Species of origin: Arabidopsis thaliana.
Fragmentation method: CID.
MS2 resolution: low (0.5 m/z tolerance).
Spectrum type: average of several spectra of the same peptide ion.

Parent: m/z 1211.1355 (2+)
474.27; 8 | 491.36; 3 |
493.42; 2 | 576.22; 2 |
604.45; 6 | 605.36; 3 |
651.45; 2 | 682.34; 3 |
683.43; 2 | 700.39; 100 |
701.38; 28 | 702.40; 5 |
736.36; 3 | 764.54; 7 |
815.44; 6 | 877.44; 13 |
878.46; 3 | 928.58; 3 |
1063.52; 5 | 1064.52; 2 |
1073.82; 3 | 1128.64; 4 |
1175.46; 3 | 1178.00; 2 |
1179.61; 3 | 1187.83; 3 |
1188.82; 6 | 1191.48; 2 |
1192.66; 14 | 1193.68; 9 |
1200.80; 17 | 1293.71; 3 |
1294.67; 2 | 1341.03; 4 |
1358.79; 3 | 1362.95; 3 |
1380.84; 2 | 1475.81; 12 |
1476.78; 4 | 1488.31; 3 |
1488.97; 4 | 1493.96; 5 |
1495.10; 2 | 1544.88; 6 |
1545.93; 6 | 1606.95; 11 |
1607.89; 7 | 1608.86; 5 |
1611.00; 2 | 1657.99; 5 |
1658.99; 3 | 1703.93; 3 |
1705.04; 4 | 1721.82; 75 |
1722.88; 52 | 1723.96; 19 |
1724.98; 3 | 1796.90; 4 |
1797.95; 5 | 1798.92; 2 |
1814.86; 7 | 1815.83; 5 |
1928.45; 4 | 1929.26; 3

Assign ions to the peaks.
474.27 -> y4 | 700.39 -> y6 +PE | 815.44 -> y7 +D | 928.58 -> y8 +L | 1128.64 -> y10 +SL | 1358.79 -> y12 +ET | 1544.88 -> y13 +W | 1657.99 -> y14 +L | 493.42 -> b2 +(+304.21)-GM | 651.45 -> b4 +TG | 764.54 -> b5 +L | 877.44 -> b6 +L | 1063.52 -> b7 +W | 1192.66 -> b8 +E | 1293.71 -> b9 +T | 1380.84 -> b10 +S | 1493.96 -> b11 +L | 1606.95 -> b12 +L | 1721.82 -> b13 +D | 682.34 -> y6-H2O | 576.22 -> b3-H2O | 1475.81 -> b11-H2O | 1703.93 -> b13-H2O | 736.36 -> a5 | 701.38 -> y6 M+1 | 878.46 -> b6 M+1 | 1064.52 -> b7 M+1 | 1193.68 -> b8 M+1 | 1294.67 -> b9 M+1 | 1476.78 -> b11-H2O M+1 | 1495.10 -> b11 M+1 | 1545.93 -> y13 M+1 | 1607.89 -> b12 M+1 | 1658.99 -> y14 M+1 | 1705.04 -> b13-H2O M+1 | 1722.88 -> b13 M+1

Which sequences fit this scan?
(+304.21)-GMTGLLWETSLLDPEEGIR [99%]